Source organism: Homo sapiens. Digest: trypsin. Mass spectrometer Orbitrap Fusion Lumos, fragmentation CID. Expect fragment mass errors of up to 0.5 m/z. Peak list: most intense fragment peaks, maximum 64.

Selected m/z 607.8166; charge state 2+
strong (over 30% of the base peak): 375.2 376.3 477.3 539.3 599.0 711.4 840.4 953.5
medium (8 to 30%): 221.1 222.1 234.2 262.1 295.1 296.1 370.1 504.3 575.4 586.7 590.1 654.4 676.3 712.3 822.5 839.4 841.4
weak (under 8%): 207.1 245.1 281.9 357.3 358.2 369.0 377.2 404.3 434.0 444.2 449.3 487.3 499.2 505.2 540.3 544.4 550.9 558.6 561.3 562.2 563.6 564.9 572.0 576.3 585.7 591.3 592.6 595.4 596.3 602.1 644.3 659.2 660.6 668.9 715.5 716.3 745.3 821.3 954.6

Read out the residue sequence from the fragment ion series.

Precursor record: m/z 607.8166 | charge 2+ | neutral mass 1213.619 Da.

The y-ion series, read from the C-terminus, with a start of 19.018 (water plus a proton):
y2 539.3: +520.3 = a mass that would fit K(+229.16) + Y
y3 654.4: +115.1 = D
y4 711.4: +57.0 = G
y5 840.4: +129.0 = E
y6 953.5: +113.1 = L/I
From: last y ion; to: whole peptide (MH+); difference: 261.1 = a mass that would fit C(+57.02) + T, or F + N, or M(+15.99) + N

b series, reading in from the N-terminus, initial value a proton (1.007):
b2 262.1: +261.1 = a mass that would fit C(+57.02) + T, or F + N, or M(+15.99) + N
b3 375.2: +113.1 = L/I
b4 504.3: +129.1 = E
b5 561.3: +57.0 = G
b6 676.3: +115.0 = D
b7 839.4: +163.1 = Y
End of the b ladder to MH+ - H2O: 357.2 = K(+229.16)

Sequence with mass gaps: [261.1 Da]LEGDYK[+229.1629]. Any L could be I.

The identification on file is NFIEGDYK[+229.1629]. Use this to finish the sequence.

Gap 261.1 -> NF (261.111)
Peptide mass: 1213.618 Da (calculated).

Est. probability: 99%
Fragment annotation:
234.2: a2
245.1: b2-NH3
262.1: b2
357.3: b3-H2O
358.2: b3-NH3
375.2: b3
477.3: y6++
487.3: b4-NH3
504.3: b4
505.2: b4 isotope
539.3: y2
540.3: y2 isotope
550.9: y7++
561.3: b5
599.0: p-H2O++
654.4: y3
659.2: b6-NH3
676.3: b6
711.4: y4
712.3: y4 isotope
821.3: b7-H2O
839.4: b7
840.4: y5
841.4: y5 isotope
953.5: y6
954.6: y6 isotope